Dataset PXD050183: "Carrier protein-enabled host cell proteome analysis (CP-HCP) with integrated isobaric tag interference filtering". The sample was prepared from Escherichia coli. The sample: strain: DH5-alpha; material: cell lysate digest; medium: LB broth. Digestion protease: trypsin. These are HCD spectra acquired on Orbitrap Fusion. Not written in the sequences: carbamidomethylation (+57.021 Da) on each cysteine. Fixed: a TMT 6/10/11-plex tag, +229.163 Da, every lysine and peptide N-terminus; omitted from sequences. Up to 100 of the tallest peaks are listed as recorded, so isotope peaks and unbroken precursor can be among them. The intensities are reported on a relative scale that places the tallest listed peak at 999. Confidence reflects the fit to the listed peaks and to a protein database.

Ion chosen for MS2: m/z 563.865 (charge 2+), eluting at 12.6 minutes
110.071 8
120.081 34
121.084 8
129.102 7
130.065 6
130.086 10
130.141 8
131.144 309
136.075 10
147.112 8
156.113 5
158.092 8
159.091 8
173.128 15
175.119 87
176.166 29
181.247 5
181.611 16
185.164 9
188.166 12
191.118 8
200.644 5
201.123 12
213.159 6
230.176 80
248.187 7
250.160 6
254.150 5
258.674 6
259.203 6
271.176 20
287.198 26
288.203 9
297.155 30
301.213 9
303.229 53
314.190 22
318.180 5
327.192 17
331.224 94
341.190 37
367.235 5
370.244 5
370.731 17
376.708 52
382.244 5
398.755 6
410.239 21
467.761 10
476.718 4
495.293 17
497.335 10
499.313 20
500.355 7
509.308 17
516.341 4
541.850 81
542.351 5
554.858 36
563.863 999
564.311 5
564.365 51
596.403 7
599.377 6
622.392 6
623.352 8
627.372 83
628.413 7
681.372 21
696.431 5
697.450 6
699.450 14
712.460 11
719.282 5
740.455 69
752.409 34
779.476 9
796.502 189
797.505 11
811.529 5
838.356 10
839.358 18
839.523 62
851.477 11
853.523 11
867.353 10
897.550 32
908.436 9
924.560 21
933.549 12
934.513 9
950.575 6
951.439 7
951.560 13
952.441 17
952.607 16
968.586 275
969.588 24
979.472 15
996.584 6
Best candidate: TPAQIVIR 99%
Modifications: only the fixed ones; Theoretical neutral mass: 1125.7073 Da; Intensity explained: 64%; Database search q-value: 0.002; Protein: Methylglyoxal reductase DkgA (dkgA, Q8XBT6); Residues: 212-219; Measured neutral mass: 1125.715 Da
Peaks accounted for: 563.863 is prec++, 131.144 is tag reporter, 796.502 is y7+, 331.224 is b1+, 175.119 is y1+, 627.372 is b4+, 740.455 is b5+, 839.523 is b6+, 303.229 is a1+, 564.365 is prec++ iso1, 554.858 is prec-H2O++, 297.155 is PAQ internal, 410.239 is PAQI internal, 499.313 is b3+, 271.176 is y2-NH3+, 509.308 is PAQIV internal, 952.607 is b7+, 699.450 is y6+, 797.505 is y7+ iso1, 712.460 is a5+, 779.476 is y7-NH3+, 158.092 is y1-NH3+, 130.141 is tag reporter, 628.413 is y5+, 500.355 is y4+, 398.755 is y7++, 622.392 is PAQIVI internal, 811.529 is a6+, 370.244 is y3-NH3+